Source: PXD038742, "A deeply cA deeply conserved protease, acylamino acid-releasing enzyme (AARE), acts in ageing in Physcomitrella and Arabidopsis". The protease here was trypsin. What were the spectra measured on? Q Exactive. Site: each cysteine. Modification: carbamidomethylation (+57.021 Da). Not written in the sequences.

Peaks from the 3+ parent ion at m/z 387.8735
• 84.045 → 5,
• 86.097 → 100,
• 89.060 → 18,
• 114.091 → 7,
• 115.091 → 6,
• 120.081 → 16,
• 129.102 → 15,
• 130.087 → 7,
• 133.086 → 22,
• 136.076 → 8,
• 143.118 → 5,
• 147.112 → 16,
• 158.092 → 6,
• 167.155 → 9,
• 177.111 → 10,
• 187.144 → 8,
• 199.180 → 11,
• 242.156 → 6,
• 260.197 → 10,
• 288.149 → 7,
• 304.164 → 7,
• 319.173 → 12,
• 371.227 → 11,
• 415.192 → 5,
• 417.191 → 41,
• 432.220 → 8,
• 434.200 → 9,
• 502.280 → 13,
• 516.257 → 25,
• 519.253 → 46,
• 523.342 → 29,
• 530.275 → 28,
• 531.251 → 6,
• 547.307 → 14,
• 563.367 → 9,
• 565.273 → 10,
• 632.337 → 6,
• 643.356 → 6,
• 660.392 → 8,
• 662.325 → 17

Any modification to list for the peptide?
The answer is no.

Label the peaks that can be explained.
84.045,immonium E-H2O
86.097,immonium L/I
158.092,y1-NH3
288.149,b2
304.164,y2
415.192,y3-NH3
417.191,b3
432.220,y3
502.280,a4
519.253,y4
530.275,b4
632.337,y5
643.356,b5

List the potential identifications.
{"RMELLSQER": 0.99}